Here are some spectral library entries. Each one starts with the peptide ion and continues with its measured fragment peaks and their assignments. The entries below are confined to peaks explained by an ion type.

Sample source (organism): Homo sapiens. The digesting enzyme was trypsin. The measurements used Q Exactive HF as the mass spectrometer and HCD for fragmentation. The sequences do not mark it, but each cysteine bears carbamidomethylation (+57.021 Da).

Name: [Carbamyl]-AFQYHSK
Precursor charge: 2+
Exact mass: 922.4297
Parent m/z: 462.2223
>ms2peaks
m/z 120.081 (I 100) = imm F
m/z 129.102 (I 10) = y1-H2O
m/z 130.087 (I 4) = y1-NH3
m/z 136.076 (I 6) = imm Y
m/z 147.113 (I 8) = y1
m/z 216.135 (I 5) = y2-H2O
m/z 225.098 (I 8) = internal HS
m/z 234.145 (I 21) = y2
m/z 262.118 (I 10) = b2
m/z 273.135 (I 5) = internal YH-CO
m/z 276.134 (I 11) = internal FQ
m/z 301.129 (I 19) = internal YH
m/z 322.660 (I 4) = y5-H2O(2+)
m/z 323.154 (I 6) = y5-NH3(2+)
m/z 353.192 (I 9) = y3-H2O
m/z 371.204 (I 22) = y3
m/z 405.201 (I 13) = y6(2+)
m/z 429.188 (I 6) = internal QYH
m/z 534.269 (I 29) = y4
m/z 644.315 (I 12) = y5-H2O
m/z 645.302 (I 27) = y5-NH3
m/z 662.327 (I 28) = y5
m/z 791.380 (I 3) = y6-H2O
m/z 809.394 (I 20) = y6
Reliability: fairly confident, 85%